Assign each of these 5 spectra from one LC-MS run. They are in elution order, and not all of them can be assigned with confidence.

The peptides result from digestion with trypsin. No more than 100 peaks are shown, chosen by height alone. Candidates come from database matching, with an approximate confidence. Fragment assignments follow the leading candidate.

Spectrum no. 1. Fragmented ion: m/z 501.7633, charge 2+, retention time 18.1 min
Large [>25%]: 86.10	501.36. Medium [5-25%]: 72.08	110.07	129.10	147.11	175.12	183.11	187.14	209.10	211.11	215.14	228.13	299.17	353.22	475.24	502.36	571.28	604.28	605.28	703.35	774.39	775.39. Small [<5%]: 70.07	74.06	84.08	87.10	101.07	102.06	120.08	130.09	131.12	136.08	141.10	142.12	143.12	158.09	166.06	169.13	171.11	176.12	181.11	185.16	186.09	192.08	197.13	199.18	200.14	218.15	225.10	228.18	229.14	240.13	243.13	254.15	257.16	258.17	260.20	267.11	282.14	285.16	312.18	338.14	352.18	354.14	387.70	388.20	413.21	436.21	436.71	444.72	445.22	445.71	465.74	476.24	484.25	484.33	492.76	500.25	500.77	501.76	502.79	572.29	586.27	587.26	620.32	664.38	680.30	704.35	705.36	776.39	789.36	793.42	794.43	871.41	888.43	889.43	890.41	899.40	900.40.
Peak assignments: immonium V (72.08), immonium L/I (86.10), immonium L/I iso1 (87.10), immonium E (102.06), immonium H (110.07), immonium Y (136.08), int AV-CO (143.12), y1-NH3 (158.09), int AV (171.11), y1 (175.12), y1 iso1 (176.12), int NA (186.09), a2 (200.14), b2-NH3 (211.11), b2 (228.13), b2 iso1 (229.14), b3-NH3 (282.14), int NAV (285.16), b3 (299.17), y2 (312.18), y5^2 (352.18), y6^2 (387.70), y6^2 iso1 (388.20), y7-NH3^2 (436.21), y7-NH3^2 iso1 (436.71), y7^2 (444.72), y7^2 iso1 (445.22), y3 (475.24), y3 iso1 (476.24), y4-H2O (586.27), y4-NH3 (587.26), y4 (604.28), y4 iso1 (605.28), y5 (703.35), y5 iso1 (704.35), y5 iso2 (705.36), y6 (774.39), y6 iso1 (775.39), y6 iso2 (776.39), y7-NH3 (871.41), y7 (888.43), y7 iso1 (889.43)
Peptide call: LNAVEYHR picked at isotope +1
Posterior probability: 99%

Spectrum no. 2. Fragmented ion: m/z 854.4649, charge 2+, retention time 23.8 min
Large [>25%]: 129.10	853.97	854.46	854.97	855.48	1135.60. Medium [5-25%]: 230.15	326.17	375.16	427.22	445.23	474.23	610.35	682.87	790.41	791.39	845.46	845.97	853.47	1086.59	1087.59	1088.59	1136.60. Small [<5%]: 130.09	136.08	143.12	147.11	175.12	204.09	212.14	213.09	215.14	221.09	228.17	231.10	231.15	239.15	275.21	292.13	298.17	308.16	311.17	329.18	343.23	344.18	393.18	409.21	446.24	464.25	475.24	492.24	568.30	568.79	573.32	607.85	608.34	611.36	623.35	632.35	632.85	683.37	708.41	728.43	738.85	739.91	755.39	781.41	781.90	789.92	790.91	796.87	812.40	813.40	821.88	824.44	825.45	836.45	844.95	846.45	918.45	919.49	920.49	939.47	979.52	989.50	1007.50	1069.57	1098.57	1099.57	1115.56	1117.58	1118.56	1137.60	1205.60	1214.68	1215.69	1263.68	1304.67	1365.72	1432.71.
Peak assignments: y1-H2O (129.10), y1-NH3 (130.09), immonium Y (136.08), y1 (147.11), int TK-H2O (212.14), b2-H2O (213.09), int TI (215.14), int TK (230.15), b2 (231.10), int TK iso1 (231.15), b3-H2O (326.17), int ITK (343.23), b3 (344.18), b4-H2O (427.22), b4 (445.23), int SK[Methyl]YA (464.25), y10^2 (568.30), b5 (573.32), y5 (610.35), y11-H2O^2 (623.35), y11^2 (632.35), y11^2 iso1 (632.85), y12^2 (682.87), b14^2 (781.41), y7 (824.44), precursor-H2O^2 (845.46), precursor-H2O^2 iso1 (845.97), precursor^2 (854.46), precursor^2 iso1 (854.97), y8 (939.47), b10 (1098.57), b10 iso1 (1099.57), y10-H2O (1117.58), y10-NH3 (1118.56), y10 (1135.60), y10 iso1 (1136.60), y10 iso2 (1137.60), y11 (1263.68)
Peptide call: ETITKPVDVDSK[Methyl]YAK
Posterior probability: 80%

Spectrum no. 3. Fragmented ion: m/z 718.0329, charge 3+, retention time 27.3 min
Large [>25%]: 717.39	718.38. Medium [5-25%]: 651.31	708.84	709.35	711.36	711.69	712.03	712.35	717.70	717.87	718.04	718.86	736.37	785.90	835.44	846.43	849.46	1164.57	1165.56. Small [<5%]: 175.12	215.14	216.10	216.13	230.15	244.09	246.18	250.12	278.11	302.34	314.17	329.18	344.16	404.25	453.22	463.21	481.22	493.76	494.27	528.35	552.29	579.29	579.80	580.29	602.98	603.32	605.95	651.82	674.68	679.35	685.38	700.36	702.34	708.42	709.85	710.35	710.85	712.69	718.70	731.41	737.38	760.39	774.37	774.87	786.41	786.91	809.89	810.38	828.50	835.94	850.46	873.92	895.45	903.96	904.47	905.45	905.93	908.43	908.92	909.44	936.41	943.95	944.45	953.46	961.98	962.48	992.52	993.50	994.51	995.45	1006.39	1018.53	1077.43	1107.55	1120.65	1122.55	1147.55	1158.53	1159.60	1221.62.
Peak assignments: int NT (216.10), int DQ (244.09), y2 (246.18), b4 (344.16), y4 (404.25), a5 (453.22), b5-H2O (463.21), b5 (481.22), b10^2 (493.76), b10^2 iso1 (494.27), a6 (552.29), b12^2 (579.29), b12^2 iso1 (579.80), b6 (580.29), y12^2 (651.31), y12^2 iso1 (651.82), y19^3 (674.68), b7 (679.35), precursor-H2O^3 (711.36), precursor-H2O^3 iso1 (711.69), precursor-H2O^3 iso2 (712.03), y7 (731.41), b8 (736.37), b8 iso1 (737.38), b15^2 (774.37), b15^2 iso1 (774.87), y15^2 (785.90), b16^2 (809.89), y16^2 (835.44), y16^2 iso1 (835.94), y8 (846.43), b9 (849.46), b9 iso1 (850.46), b17^2 (873.92), y17-NH3^2 (895.45), y17^2 (903.96), b18-H2O^2 (908.43), b18-NH3^2 (908.92), b19-H2O^2 (943.95), b19-H2O^2 iso1 (944.45), y9 (993.50), y9 iso1 (994.51), y10 (1107.55), y11-NH3 (1147.55), y11 (1164.57)
Peptide call: GANTHVVGIHGNFDQAQSAVK picked at isotope +2
Posterior probability: 99%

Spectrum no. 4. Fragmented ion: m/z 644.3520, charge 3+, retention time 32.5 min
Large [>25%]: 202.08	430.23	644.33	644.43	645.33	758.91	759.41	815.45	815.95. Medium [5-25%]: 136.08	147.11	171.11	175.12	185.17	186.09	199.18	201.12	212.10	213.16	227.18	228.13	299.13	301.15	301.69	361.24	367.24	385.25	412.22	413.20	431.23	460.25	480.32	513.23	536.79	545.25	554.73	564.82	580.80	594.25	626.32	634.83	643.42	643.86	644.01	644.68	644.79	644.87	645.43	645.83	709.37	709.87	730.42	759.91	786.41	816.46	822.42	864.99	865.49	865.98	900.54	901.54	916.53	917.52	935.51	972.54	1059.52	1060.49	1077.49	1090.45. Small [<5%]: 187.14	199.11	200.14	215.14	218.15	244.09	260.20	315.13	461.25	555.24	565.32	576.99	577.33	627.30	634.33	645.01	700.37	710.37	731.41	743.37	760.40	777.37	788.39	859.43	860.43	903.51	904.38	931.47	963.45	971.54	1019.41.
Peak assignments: y1 (175.12), b2 (202.08), b3 (301.15), y5^2 (301.69), y15^3 (576.99), y15^3 iso1 (577.33), y10^2 (580.80), precursor^3 (644.01), y12^2 (709.37), y12^2 iso1 (709.87), y12^2 iso2 (710.37), y13^2 (758.91), y13^2 iso1 (759.41), y13^2 iso2 (759.91), y14^2 (815.45), y14^2 iso1 (815.95), y14^2 iso2 (816.46), y15^2 (864.99), y15^2 iso1 (865.49), y15^2 iso2 (865.98), y8 (917.52)
Peptide call: SNVIVKENESLDSALRR picked at isotope +1
Posterior probability: 99%

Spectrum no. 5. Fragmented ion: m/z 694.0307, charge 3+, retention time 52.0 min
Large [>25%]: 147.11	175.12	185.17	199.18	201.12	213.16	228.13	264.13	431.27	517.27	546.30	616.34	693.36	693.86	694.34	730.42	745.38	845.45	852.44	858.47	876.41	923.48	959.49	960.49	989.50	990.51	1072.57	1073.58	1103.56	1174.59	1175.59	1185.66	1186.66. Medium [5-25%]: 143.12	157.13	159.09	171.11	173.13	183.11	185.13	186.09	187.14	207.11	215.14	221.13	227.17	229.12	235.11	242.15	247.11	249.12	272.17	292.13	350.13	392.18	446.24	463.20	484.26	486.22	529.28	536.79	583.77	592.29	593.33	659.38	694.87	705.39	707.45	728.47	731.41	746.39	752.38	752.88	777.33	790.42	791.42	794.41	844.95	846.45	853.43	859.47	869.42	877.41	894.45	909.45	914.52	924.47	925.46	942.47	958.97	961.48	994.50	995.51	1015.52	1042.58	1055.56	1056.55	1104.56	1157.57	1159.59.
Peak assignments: y1 (175.12), a2 (264.13), b2 (292.13), y4 (431.27), y5-NH3 (529.28), y10^2 (536.79), y5 (546.30), y11^2 (593.33), y6 (659.38), y7 (730.42), b7-H2O (777.33), y15^2 (794.41), y16^2 (844.95), y8 (845.45), y8 iso1 (846.45), b8-H2O (876.41), b8-H2O iso1 (877.41), y9-NH3 (942.47), y9 (959.49), y9 iso1 (960.49), b9-H2O (989.50), b9-H2O iso1 (990.51), y10-NH3 (1055.56), y10-NH3 iso1 (1056.55), y10 (1072.57), y10 iso1 (1073.58), b10-NH3 (1103.56), b10-NH3 iso1 (1104.56), y11 (1185.66), y11 iso1 (1186.66)
Peptide call: QYVTDTSVILNDALDAGKR picked at isotope +1
Posterior probability: 99%